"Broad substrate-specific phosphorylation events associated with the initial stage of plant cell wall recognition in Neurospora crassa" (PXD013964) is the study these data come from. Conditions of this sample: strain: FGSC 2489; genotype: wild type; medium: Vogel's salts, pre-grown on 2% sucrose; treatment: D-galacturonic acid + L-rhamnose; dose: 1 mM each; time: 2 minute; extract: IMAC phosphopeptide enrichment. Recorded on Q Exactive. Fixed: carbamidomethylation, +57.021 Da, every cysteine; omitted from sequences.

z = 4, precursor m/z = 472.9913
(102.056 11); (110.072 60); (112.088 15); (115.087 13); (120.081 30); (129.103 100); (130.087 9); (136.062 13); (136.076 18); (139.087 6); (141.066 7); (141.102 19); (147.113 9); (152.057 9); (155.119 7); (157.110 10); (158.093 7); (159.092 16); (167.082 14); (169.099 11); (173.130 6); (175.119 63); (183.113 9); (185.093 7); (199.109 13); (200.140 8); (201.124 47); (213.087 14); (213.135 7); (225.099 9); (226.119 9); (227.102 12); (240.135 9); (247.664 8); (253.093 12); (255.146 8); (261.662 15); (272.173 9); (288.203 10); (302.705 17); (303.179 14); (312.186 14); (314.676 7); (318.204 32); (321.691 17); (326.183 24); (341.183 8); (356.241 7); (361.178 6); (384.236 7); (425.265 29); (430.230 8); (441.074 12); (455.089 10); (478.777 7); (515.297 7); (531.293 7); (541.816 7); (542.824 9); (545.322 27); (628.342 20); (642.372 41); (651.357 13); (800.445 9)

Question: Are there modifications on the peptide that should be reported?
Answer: Yes, it carries phosphorylation on S4.

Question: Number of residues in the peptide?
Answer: Number of residues: 16.

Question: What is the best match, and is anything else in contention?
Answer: RKAS(+79.97)PEPDKGTPAWIR
Estimated confidence: 99%

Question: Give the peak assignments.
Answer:
- 102.06: imm(E)
- 112.09: imm(R-NH3)
- 157.11: y1-H2O
- 158.09: y1-NH3
- 159.09: imm(W)
- 175.12: y1
- 213.14: b4-H3PO4^2+
- 261.66: b5-H3PO4^2+
- 288.20: y2
- 321.69: y5^2+
- 326.18: b6-H3PO4^2+
- 341.18: internal PDK
- 356.24: b3
- 425.27: b4-H3PO4
- 545.32: y4
- 642.37: y5
- 651.36: b6-H3PO4
- 800.45: y7